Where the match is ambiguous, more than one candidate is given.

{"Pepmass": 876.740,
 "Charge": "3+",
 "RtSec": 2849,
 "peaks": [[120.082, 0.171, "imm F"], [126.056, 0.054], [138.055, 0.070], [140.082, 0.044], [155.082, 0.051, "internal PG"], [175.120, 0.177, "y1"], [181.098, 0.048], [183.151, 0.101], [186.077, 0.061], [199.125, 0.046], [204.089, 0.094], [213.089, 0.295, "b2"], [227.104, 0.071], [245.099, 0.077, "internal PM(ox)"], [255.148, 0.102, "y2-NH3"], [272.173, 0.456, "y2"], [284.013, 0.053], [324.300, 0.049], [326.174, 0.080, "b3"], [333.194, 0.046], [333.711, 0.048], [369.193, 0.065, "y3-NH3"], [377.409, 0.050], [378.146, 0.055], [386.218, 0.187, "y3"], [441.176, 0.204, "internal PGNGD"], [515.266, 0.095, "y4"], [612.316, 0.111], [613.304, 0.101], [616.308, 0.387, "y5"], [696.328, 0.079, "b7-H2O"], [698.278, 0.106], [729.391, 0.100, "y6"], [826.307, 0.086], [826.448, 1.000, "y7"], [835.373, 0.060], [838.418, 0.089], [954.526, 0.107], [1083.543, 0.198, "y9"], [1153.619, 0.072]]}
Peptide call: PDLSAETPM(ox)FPGNGDEQPLTENPR
Posterior probability: 90%
Elemental formula: C111H170N30O42S
Theoretical neutral mass: 2627.1810 Da
Matched intensity: 70%
Bonds covered: 10 of 23
Protein's organism: Homo sapiens
Precursor neutral mass: 2627.198 Da
Stretches of unproven order: P1-D2, S4-D15, E16-Q17

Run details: Sampled organism(s): Homo sapiens. Proteins were subjected to digestion with trypsin. These are HCD spectra.